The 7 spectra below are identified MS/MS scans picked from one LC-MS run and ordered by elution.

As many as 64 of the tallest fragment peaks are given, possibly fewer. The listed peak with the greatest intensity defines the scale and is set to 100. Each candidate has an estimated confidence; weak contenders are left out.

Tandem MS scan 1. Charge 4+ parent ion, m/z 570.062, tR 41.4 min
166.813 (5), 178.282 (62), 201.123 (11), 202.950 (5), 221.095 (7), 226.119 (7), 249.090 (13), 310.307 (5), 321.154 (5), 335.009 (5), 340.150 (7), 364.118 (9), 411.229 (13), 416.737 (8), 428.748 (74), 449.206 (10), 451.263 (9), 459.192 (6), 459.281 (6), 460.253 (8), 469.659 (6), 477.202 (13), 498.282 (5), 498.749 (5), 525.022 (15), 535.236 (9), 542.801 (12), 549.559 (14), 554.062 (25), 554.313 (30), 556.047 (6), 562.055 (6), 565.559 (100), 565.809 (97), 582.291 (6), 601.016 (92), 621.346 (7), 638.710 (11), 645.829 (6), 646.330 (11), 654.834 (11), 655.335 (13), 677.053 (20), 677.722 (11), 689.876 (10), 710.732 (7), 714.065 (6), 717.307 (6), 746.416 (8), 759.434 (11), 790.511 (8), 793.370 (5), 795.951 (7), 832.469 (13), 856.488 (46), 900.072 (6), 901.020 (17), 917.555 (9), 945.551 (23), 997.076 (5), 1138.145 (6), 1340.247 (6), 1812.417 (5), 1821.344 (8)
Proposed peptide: M(ox)TDIPLVLHGASGIPQDQIKK
Est. probability: 99%
Alternative assignments: none in contention
Measured neutral mass: 2276.219 Da
Matched peaks:
m/z 221.095: a2
m/z 226.119: internal-PQ
m/z 249.090: b2
m/z 364.118: b3
m/z 428.748: y7^2
m/z 449.206: a4
m/z 459.192: b4-H2O
m/z 460.253: y13^3
m/z 477.202: b4
m/z 554.062: parent-CH4SO^4
m/z 554.313: parent-CH4SO^4+i
m/z 565.559: parent-H2O^4
m/z 565.809: parent-NH3^4
m/z 582.291: internal-PQDQI
m/z 601.016: y17^3
m/z 621.346: y12^2
m/z 638.710: y18^3
m/z 645.829: b13-H2O^2
m/z 654.834: b13^2
m/z 655.335: b13^2+i
m/z 677.053: y19^3
m/z 689.876: y13^2
m/z 710.732: y20^3
m/z 746.416: y14^2
m/z 759.434: y6
m/z 795.951: y15^2
m/z 856.488: y7
m/z 901.020: y17^2

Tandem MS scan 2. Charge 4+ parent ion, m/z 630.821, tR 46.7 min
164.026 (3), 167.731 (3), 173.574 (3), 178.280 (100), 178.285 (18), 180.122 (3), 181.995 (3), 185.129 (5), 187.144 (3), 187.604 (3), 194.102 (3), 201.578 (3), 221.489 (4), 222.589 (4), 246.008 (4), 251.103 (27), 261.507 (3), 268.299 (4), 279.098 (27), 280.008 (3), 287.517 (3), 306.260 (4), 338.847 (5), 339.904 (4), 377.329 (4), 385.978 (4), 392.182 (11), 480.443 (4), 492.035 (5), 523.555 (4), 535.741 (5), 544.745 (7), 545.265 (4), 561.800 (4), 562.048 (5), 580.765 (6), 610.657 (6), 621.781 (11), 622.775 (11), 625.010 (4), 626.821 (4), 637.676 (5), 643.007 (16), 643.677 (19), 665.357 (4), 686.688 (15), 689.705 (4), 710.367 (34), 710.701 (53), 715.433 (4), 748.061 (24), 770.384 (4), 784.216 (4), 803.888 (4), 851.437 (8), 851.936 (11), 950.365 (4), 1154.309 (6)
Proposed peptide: DYIAMPKPNM(ox)YQSLHTTVIGPK
Est. probability: 85%
Alternative assignments: DYIAM(ox)PKPNMYQSLHTTVIGPK 5%
The fragments leave the site open.
Measured neutral mass: 2519.255 Da
Matched peaks for the leading candidate:
m/z 251.103: a2
m/z 279.098: b2
m/z 392.182: b3
m/z 580.765: b10-NH3^2
m/z 610.657: y16^3
m/z 643.007: y17^3
m/z 686.688: y18^3
m/z 710.367: y19^3
m/z 710.701: y19^3+i
m/z 715.433: y7
m/z 748.061: y20^3
m/z 851.437: y15^2
m/z 851.936: y15^2+i

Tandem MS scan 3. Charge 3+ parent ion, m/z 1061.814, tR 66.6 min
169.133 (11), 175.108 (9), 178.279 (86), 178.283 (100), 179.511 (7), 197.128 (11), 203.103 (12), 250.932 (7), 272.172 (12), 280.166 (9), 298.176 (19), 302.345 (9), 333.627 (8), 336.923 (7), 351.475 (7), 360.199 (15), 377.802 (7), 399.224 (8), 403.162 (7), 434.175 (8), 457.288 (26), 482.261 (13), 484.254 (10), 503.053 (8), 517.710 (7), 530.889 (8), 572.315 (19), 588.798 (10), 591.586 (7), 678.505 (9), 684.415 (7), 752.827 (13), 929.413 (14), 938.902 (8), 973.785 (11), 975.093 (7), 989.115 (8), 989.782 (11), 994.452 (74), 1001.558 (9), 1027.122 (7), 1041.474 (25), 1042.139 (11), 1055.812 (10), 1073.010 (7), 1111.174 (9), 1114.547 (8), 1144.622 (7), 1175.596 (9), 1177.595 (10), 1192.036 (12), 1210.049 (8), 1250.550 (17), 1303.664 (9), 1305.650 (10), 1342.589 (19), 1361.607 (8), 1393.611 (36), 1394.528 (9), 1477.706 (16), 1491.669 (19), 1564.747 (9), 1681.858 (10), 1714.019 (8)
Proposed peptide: TTPVTWDM[+15.9949]NC[+71.0371]LEEVC[+71.0371]GAC[+71.0371]SMVINGKPR
Est. probability: 90%
Alternative assignments: none in contention
Measured neutral mass: 3182.420 Da
Matched peaks:
m/z 175.108: a2
m/z 203.103: b2
m/z 272.172: y2
m/z 399.224: b4
m/z 457.288: y4
m/z 482.261: b5-H2O
m/z 684.415: y6
m/z 994.452: y25^3
m/z 1001.558: y9
m/z 1055.812: parent-H2O^3
m/z 1175.596: y10
m/z 1192.036: y20^2
m/z 1303.664: y12
m/z 1342.589: y22^2
m/z 1477.706: y13

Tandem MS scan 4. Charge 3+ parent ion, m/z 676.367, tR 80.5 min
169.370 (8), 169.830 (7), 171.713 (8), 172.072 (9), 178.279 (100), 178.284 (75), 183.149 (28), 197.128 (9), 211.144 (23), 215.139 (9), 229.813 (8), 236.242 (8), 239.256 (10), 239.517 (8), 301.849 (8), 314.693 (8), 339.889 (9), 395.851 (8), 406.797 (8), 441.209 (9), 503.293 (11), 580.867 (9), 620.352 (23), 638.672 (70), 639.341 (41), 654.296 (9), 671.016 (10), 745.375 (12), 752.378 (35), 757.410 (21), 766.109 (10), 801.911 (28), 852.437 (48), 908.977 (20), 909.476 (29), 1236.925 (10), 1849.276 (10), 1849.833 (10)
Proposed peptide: LPITVVNEFAWHNLFAR
Est. probability: 90%
Alternative assignments: none in contention
Measured neutral mass: 2026.079 Da
Matched peaks:
m/z 183.149: a2
m/z 211.144: b2
m/z 620.352: y5
m/z 638.672: y16^3
m/z 752.378: y12^2
m/z 757.410: y6
m/z 801.911: y13^2
m/z 852.437: y14^2
m/z 908.977: y15^2
m/z 909.476: y15^2+i

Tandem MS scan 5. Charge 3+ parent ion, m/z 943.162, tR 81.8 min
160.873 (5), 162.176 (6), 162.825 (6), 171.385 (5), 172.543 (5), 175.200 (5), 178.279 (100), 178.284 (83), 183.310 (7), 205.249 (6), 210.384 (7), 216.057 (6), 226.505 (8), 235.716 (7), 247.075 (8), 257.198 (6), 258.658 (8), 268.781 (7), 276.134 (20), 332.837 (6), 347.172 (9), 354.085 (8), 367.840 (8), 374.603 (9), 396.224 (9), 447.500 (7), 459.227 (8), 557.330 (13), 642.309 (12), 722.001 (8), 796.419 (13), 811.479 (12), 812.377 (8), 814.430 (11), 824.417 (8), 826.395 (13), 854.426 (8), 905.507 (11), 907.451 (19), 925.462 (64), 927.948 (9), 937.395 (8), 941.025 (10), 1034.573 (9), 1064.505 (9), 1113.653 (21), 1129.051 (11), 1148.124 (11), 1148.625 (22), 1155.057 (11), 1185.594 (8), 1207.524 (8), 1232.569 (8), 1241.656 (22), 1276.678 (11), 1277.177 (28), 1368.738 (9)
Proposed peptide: FQAGELDWAGMPLGQLPTESLPTLKK
Est. probability: 90%
Alternative assignments: none in contention
Measured neutral mass: 2826.464 Da
Matched peaks:
m/z 257.198: y2-H2O
m/z 276.134: b2
m/z 347.172: b3
m/z 557.330: y10^2
m/z 811.479: y15^2
m/z 905.507: y17^2
m/z 941.025: y18^2
m/z 1113.653: y10
m/z 1148.124: y21^2
m/z 1148.625: y21^2+i
m/z 1276.678: y24^2
m/z 1277.177: y24^2+i

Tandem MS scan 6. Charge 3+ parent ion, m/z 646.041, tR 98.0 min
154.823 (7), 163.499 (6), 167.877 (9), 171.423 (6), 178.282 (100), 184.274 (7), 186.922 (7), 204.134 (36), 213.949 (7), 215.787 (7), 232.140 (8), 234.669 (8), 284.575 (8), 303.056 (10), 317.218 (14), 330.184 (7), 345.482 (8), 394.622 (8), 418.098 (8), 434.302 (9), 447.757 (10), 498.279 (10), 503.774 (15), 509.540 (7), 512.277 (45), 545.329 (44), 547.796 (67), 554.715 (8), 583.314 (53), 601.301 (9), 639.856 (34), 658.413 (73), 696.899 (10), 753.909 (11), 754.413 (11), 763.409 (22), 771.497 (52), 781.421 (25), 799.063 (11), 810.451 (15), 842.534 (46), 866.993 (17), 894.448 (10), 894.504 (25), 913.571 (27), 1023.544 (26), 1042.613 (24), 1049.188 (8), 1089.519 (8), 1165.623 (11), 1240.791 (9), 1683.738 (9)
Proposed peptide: TTVHAVTALEAALLDLLGK
Est. probability: 99%
Alternative assignments: none in contention
Measured neutral mass: 1935.101 Da
Matched peaks:
m/z 204.134: y2
m/z 317.218: y3
m/z 447.757: b9^2
m/z 512.277: b10^2
m/z 545.329: y5
m/z 547.796: b11^2
m/z 583.314: b12^2
m/z 639.856: b13^2
m/z 658.413: y6
m/z 753.909: b15^2
m/z 754.413: b15^2+i
m/z 763.409: b8-H2O
m/z 771.497: y7
m/z 781.421: b8
m/z 810.451: b16^2
m/z 842.534: y8
m/z 866.993: b17^2
m/z 894.504: b9
m/z 913.571: y9
m/z 1023.544: b10
m/z 1042.613: y10
m/z 1165.623: b12

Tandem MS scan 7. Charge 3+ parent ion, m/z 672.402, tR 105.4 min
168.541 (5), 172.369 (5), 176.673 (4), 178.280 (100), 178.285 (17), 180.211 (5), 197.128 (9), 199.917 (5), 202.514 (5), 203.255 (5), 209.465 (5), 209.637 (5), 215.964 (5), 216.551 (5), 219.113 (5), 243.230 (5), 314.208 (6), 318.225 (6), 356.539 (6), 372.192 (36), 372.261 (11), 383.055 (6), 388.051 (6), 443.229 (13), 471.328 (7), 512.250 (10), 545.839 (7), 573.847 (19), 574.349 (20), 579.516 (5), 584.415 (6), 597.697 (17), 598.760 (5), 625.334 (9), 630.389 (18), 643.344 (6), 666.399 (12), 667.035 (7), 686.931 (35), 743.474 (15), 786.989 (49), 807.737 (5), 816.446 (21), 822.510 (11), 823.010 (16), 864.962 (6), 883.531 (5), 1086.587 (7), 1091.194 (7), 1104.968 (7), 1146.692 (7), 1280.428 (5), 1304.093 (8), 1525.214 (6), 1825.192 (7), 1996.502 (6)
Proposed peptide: (pyro)-QIFASLLLGQTLYIVPKK
Est. probability: 99%
Alternative assignments: none in contention
Measured neutral mass: 2014.184 Da
Matched peaks:
m/z 197.128: a2
m/z 219.113: internal-FA
m/z 314.208: internal-SLL
m/z 372.192: b3
m/z 372.261: y3
m/z 443.229: b4
m/z 471.328: y4
m/z 512.250: b5-H2O
m/z 573.847: y10^2
m/z 574.349: y10^2+i
m/z 584.415: y5
m/z 597.697: y16^3
m/z 625.334: b6-H2O
m/z 630.389: y11^2
m/z 643.344: b6
m/z 666.399: parent-H2O^3
m/z 686.931: y12^2
m/z 743.474: y13^2
m/z 786.989: y14^2
m/z 822.510: y15^2
m/z 823.010: y15^2+i
m/z 1146.692: y10

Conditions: Sample organism: Bacillus subtilis subsp. subtilis str. 168. Sample details: strain: 168; material: cells, soluble proteome; treatment: in-cell crosslinking with DSSO; extract: crosslinked peptides enriched by cation exchange and size exclusion chromatography. Proteins were subjected to digestion with trypsin. The measurements were made on Orbitrap Fusion Lumos.